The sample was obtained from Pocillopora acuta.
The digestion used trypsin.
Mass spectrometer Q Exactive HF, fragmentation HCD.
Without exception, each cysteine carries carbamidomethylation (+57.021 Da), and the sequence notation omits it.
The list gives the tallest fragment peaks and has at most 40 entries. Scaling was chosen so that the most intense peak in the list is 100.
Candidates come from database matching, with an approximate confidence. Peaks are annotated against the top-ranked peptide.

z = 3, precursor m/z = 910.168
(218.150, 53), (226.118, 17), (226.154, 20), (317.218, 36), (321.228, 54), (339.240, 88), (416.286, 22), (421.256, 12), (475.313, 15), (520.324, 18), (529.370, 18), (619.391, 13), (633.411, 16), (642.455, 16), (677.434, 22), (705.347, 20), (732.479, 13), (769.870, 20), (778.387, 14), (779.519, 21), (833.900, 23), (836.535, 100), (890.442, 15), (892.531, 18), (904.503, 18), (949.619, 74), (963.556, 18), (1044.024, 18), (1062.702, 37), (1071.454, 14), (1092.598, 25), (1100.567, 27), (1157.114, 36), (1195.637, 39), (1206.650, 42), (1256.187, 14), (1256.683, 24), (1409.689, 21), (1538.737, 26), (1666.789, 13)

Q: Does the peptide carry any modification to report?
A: The answer is no.

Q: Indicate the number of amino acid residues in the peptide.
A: Number of residues: 25.

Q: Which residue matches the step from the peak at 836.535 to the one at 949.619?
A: The observed gap, 113.084, agrees with the residue mass of leucine or isoleucine (L/I), 113.084.

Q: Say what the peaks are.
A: y2 at 218.150, y3 at 317.218, y4 at 416.286, y5 at 529.370, y6 at 642.455, y7 at 779.519, y8 at 836.535, y9 at 949.619, y9(2+) at 475.313, y10 at 1062.702, y22(2+) at 1195.637, b2 at 226.154, b3 at 339.240, b6 at 677.434, b8 at 892.531, b9 at 963.556, b10 at 1092.598, b13 at 1409.689, b13(2+) at 705.347, b14 at 1538.737, b14(2+) at 769.870, b15 at 1666.789, b15(2+) at 833.900, b16(2+) at 890.442, b19(2+) at 1044.024, b20(2+) at 1100.567, b21(2+) at 1157.114, b22(2+) at 1206.650, b23(2+) at 1256.187, b3-H2O at 321.228, internal-PQ at 226.118, internal-LLGH at 421.256, b23(2+) 13C at 1256.683

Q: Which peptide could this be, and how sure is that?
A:
* KPIPQLSQAEDSDEQLLGHLLVVAK: almost certain

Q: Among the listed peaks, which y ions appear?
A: y2, y3, y4, y5, y6, y7, y8, y9, y10 and y22.

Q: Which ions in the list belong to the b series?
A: b2, b3, b6, b8, b9, b10, b13, b14, b15, b16, b19, b20, b21, b22 and b23.

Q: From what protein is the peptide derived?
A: HIT domain-containing protein (PMEA_00021942, A0AAU9W069, Pocillopora meandrina), residues 47 to 71.